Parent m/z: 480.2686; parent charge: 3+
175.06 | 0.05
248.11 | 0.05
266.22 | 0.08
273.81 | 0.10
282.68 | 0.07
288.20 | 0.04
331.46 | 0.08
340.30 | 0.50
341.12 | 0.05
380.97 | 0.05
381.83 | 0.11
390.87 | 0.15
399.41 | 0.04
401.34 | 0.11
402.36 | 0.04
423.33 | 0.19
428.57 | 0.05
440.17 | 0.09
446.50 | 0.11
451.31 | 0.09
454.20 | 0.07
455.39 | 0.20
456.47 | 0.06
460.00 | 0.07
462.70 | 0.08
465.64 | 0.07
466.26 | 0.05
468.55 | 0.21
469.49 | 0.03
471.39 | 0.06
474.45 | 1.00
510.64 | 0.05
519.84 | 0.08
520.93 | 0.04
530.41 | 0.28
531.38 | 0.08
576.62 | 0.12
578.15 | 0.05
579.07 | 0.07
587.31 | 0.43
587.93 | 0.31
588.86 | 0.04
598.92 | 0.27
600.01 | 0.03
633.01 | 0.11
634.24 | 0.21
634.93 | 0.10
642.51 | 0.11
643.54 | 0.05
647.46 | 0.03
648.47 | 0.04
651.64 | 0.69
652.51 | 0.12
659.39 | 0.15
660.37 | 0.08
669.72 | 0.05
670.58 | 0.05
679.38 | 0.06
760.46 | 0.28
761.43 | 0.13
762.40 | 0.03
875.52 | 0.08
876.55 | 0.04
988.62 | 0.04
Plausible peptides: {"HKGKLDTEELLR": "secure, 99%"}
Modified residues: none
Calculated monoisotopic mass: 1437.7940 Da
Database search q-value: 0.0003
Protein: 38 kDa ribosome-associated protein (Rap38, Q6Y682)
Position in protein: 193-204
Protein's organism: Chlamydomonas reinhardtii
Precursor neutral mass: 1437.784 Da
Order taken from the database: G3-K4
Fragment annotation: y1 175.06, y2 288.20, y3 401.34, y4 530.41, y5 659.39, y6 760.46, y6^2 380.97, y7 875.52, y8 988.62, y10^2 587.31, y11^2 651.64, b2 266.22, b4 451.31, b5^2 282.68, b6 679.38, b6^2 340.30, b7^2 390.87, b8^2 455.39, b9^2 519.84, b10^2 576.62, b11^2 633.01, b2-18 248.11, b6-18^2 331.46, b7-18^2 381.83, b8-18^2 446.50, a4 423.33, y11-18^2 or y5-17 642.51, precursor-18^3 474.45, y3 iso1 402.36, y4 iso1 531.38, y5 iso1 660.37, y6 iso1 761.43, y7 iso1 876.55

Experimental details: The specimen is from Chlamydomonas reinhardtii. Sample details: run type: fraction series; strain: UTEX 2337 (cell wall-less); material: whole cells; extract: nuclear extract (CelLytic PN kit); method: size exclusion fractionation (BioSep-SEC-s4000), Orbitrap Fusion; fraction: 34. Protein cleavage by trypsin. The fragment scans are low resolution (about ±0.5 m/z).